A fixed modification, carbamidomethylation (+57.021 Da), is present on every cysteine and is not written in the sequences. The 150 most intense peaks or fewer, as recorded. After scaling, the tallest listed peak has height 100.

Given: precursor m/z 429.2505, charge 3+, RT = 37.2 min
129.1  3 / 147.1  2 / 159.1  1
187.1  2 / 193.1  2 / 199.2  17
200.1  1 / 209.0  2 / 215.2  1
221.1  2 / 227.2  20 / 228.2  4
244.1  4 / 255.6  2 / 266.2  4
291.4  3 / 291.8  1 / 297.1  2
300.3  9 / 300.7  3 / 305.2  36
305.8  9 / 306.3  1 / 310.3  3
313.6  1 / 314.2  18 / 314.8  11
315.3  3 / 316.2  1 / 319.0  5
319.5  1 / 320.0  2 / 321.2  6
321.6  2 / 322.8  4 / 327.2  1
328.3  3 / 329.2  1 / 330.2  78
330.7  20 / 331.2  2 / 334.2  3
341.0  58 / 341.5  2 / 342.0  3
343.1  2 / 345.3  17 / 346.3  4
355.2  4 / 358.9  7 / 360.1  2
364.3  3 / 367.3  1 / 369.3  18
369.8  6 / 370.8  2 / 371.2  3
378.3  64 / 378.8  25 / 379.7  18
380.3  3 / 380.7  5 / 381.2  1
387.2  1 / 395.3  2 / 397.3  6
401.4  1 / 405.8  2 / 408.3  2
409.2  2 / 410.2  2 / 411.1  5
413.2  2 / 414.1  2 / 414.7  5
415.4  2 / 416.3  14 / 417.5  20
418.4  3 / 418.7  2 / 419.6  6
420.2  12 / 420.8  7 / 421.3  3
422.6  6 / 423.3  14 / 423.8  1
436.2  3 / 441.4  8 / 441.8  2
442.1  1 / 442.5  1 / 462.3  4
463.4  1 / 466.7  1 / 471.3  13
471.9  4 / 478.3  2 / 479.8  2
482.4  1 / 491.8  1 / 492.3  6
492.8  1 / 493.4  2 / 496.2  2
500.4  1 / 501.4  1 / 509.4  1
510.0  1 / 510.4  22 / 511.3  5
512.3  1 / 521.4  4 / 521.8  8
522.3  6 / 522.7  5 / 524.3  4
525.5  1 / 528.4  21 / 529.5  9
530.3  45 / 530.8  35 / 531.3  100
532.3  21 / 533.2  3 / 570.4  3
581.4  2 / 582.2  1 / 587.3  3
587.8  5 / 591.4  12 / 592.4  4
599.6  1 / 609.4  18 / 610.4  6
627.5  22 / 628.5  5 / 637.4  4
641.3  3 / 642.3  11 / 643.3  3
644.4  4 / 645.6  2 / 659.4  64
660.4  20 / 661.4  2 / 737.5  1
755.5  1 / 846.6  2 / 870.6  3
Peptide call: LITLSVQDAPTK - 99%
Theoretical neutral mass: 1284.7289 Da
Mass error: +0.6 ppm
Explained intensity: 56%
Bonds covered: 9 of 11
Protein: Microprocessor complex subunit DGCR8 (DGCR8, Q8WYQ5)
Protein's organism: Homo sapiens
Observed mass: 1284.730 Da
Stretches of unproven order: P10-T11
Peak identities: 147.1 is y1, 345.3 is y3, 416.3 is y4, 531.3 is y5, 659.4 is y6, 330.2 is y6^2, 479.8 is y9^2, 530.3 is y10^2, 227.2 is b2, 328.3 is b3, 441.4 is b4, 528.4 is b5, 627.5 is b6, 314.2 is b6^2, 378.3 is b7^2, 870.6 is b8, 642.3 is y6-NH3, 510.4 is b5-H2O, 609.4 is b6-H2O, 305.2 is b6-H2O^2, 369.3 is b7-H2O^2, 199.2 is a2, 300.3 is a3, 511.3 is b5-H2O iso1, 529.5 is b5 iso1, 532.3 is y5 iso1, 610.4 is b6-H2O iso1, 628.5 is b6 iso1, 643.3 is y6-NH3 iso1, 660.4 is y6 iso1

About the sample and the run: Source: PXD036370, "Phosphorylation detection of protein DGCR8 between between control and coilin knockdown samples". The sample under study is from Homo sapiens. Recorded for this sample: material: DGCR8 protein gel band; genotype: coilin knockdown; extract: in-gel tryptic digest. The peptides come from proteins digested with trypsin. The instrument was Orbitrap Fusion, and the fragmentation method was CID. Expect fragment mass errors of up to 0.5 m/z.